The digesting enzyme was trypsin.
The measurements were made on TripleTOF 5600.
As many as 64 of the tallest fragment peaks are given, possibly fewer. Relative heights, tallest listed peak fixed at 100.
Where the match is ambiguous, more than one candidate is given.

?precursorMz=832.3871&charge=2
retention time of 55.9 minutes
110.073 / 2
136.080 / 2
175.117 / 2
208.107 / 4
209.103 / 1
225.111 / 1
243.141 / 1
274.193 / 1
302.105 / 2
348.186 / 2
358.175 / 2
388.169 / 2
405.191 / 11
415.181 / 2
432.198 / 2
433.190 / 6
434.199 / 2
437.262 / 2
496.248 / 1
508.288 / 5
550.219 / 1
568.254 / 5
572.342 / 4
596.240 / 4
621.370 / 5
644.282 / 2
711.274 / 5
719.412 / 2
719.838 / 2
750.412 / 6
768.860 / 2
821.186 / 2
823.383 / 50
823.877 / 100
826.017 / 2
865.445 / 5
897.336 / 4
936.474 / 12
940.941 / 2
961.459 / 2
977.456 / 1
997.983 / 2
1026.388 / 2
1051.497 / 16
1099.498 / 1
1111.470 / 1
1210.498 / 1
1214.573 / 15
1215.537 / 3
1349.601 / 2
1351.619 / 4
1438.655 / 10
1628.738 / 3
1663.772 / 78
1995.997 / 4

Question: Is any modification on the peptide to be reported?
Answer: None.

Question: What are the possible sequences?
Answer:
1) QPSHYDADEIAYVR (99%)

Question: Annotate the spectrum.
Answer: 110.073 (immonium H), 175.117 (y1), 208.107 (b2-H2O), 274.193 (y2), 432.198 (b4-H2O), 433.190 (b4-NH3), 508.288 (y4), 596.240 (b5-NH3), 621.370 (y5), 711.274 (b6-NH3), 719.838 (y12^2), 750.412 (y6), 823.383 (parent-H2O^2), 823.877 (parent-NH3^2), 865.445 (y7), 897.336 (b8-NH3), 936.474 (y8), 1026.388 (b9-NH3), 1051.497 (y9), 1210.498 (b11-NH3), 1214.573 (y10), 1351.619 (y11), 1438.655 (y12), 1663.772 (parent)

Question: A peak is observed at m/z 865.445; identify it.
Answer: The ion at m/z 865.445 is y7, corresponding to the last 7 residues (DEIAYVR), charge 1+.